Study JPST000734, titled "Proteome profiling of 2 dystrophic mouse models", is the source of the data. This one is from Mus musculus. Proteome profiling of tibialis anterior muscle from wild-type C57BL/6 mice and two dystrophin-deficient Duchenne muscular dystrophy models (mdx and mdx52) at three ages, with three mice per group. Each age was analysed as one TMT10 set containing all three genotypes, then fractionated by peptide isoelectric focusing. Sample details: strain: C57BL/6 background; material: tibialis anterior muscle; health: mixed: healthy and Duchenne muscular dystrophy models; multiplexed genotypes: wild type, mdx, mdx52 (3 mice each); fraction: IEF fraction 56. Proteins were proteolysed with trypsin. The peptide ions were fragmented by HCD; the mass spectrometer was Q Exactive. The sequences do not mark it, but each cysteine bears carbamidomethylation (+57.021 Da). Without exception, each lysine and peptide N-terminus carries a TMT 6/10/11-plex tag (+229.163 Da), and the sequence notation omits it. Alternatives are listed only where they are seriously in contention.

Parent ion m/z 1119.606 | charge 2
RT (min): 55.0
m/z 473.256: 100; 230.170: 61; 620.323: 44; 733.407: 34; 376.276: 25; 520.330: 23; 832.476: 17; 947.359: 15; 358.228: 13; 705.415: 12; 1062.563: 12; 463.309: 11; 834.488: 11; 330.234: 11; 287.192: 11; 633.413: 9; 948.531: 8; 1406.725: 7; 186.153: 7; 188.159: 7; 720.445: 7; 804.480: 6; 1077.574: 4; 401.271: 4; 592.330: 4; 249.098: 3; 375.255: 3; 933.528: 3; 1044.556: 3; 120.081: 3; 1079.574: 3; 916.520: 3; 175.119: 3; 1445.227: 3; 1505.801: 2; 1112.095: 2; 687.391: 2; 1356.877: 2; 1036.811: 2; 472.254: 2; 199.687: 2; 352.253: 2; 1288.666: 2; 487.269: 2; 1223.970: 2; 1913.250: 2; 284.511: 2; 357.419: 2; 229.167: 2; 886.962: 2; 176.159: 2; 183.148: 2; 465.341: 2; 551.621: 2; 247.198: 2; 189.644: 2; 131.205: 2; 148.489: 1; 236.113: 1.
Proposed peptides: {"GADFLVTEVENGGSLGSK": "99%"}
PTMs: only the fixed ones | Formula: C92[13C]8H162N22[15N]2O33 | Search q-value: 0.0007 | Species: Mus musculus | Measured neutral mass: 2237.197 Da | Order not fixed by the main ion series: none
Peaks accounted for: 120.081: imm F, 230.170: whole tag, 287.192: b1, 330.234: a2, 358.228: b2, 376.276: y1, 463.309: y2, 473.256: b3, 520.330: y3, 592.330: a4, 620.323: b4, 633.413: y4, 705.415: a5, 720.445: y5, 733.407: b5, 804.480: a6, 832.476: b6, 834.488: y7, 933.528: b7, 948.531: y8, 1044.556: b8-H2O, 1062.563: b8, 1077.574: y9, 1288.666: y11-NH3, 1406.725: y12, 1505.801: y13